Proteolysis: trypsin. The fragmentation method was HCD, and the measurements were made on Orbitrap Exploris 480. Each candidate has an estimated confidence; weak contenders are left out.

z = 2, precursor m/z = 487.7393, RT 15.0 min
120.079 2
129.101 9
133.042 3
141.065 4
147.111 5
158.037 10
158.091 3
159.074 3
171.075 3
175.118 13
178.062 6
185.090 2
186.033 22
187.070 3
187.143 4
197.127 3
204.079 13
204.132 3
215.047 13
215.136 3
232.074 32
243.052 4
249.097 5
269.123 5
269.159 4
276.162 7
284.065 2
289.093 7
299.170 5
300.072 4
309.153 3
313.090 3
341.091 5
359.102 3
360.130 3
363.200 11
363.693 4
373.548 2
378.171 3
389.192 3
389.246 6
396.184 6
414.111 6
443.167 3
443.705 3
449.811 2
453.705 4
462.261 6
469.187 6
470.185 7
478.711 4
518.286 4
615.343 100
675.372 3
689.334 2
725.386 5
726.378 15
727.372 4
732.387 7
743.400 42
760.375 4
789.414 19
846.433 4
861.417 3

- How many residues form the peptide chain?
  8 amino acid residues.

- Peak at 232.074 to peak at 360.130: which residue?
  The gap amounts to 128.056; the matching residue is glutamine (Q) at residue mass 128.059.

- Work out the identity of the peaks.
  y1 +R at 175.118, y2 +T at 276.162, y3 +L at 389.246, y4 +E at 518.286, y5 +P at 615.343, y6 +Q at 743.400, b2 +AC(+57.02) at 232.074, b3 +Q at 360.130, y1-NH3 at 158.091, y5-H2O++ at 299.170, y6-H2O at 725.386, y6-NH3 at 726.378, y6-H2O++ at 363.200, y6-NH3++ at 363.693, y7-NH3++ at 443.705, a2 at 204.079, LT-CO internal at 187.143, LT-H2O internal at 197.127, LT internal at 215.136, C(+57.02)Q internal at 289.093, imm C(cam) at 133.042

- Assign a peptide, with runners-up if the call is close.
  AC(+57.02)QPELTR, confident, 99%

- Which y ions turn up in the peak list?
  y1, y2, y3, y4, y5 and y6.

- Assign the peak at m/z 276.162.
  What appears at m/z 276.162 is y2, namely the last 2 residues (TR), charge 1+.

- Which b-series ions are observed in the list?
  b2 and b3.